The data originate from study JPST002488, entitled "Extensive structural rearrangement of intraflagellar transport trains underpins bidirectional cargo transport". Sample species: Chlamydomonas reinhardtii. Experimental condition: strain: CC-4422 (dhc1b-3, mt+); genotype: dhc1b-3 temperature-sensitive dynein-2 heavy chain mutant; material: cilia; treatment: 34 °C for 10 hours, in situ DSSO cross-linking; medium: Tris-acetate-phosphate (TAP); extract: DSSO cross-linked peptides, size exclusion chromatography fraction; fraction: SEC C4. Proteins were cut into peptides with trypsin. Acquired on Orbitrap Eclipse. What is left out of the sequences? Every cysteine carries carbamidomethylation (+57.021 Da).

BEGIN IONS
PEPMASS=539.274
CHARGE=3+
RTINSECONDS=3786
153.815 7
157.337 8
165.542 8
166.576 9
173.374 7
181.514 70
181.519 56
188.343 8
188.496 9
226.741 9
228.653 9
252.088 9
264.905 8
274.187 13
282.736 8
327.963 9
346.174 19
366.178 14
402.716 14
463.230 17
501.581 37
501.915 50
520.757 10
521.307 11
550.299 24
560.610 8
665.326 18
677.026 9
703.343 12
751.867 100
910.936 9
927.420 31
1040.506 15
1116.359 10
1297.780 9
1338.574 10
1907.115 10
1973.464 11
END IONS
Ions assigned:
* 274.19 = y2
* 550.30 = y4
* 665.33 = y5
* 927.42 = y7
* 1040.51 = y8
* 520.76 = y8(2+)
* 703.34 = y11(2+)
* 751.87 = y12(2+)
* 501.58 = y12(3+)
* 402.72 = b7(2+)
* 366.18 = internal IDH
* 463.23 = internal PIDH
* 501.92 = y12(3+) 13C
Assignment: IPIDHIDFDFEVR
How sure: confident, 99%
Alternative assignments: none found
PTMs: none; Elemental formula: C75H110N18O22; Calculated mass: 1614.8042 Da; Matched intensity: 51%; Backbone bonds with an ion: 8 of 12; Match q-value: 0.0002; Residues whose order the peaks leave open: I3-H5, F10-E11, V12-R13